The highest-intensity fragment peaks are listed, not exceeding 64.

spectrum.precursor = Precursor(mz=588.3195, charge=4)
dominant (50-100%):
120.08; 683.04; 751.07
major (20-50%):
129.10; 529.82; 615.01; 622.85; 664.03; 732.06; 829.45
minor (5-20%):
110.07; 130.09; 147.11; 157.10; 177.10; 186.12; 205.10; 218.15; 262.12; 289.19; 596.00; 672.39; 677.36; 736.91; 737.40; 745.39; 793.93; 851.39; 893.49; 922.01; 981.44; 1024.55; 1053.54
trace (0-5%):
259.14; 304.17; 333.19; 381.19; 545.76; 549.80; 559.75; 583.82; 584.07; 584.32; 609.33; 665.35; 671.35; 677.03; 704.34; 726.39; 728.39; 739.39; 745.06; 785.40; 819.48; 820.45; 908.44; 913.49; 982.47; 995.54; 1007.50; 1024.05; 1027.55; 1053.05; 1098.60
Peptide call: VGFGFGKANEVADAIRKATEAAK
Confidence: 99%
Mass error: +2.0 ppm
Order not fixed by the main ion series: A12-D13, A14-E20
Matched peaks:
ion	m/z
Imm-F	120.08
a(2)	129.10
y(1)-NH3	130.09
y(1)	147.11
b(2)	157.10
internal GF-CO	177.10
internal GK	186.12
internal GF	205.10
y(2)	218.15
internal GFG	262.12
y(3)	289.19
b(3)	304.17
internal FGK	333.19
y(10)++	529.82
parent-H2O++++	583.82
parent-NH3++++	584.07
parent-NH3++++ iso1	584.32
y(17)+++	596.00
y(18)+++	615.01
y(12)++	622.85
y(19)+++	664.03
y(13)++	672.39
y(20)+++	683.04
y(14)-NH3++	728.39
y(21)+++	732.06
y(14)++	736.91
y(22)+++	751.07
y(15)++	793.93
y(16)-H2O++	820.45
y(16)++	829.45
y(17)++	893.49
y(18)-NH3++	913.49
y(18)++	922.01
y(19)++	995.54
y(20)++	1024.05
y(20)++ iso1	1024.55

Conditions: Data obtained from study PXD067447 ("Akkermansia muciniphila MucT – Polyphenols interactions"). The origin of the sample is Akkermansia muciniphila ATCC BAA-835. The sample: strain: MucT (ATCC BAA-835); material: cells; medium: basal medium; treatment: vehicle control; time: 12 h. The digest was prepared with trypsin. Spectra from Orbitrap Exploris 480, fragmentation method HCD.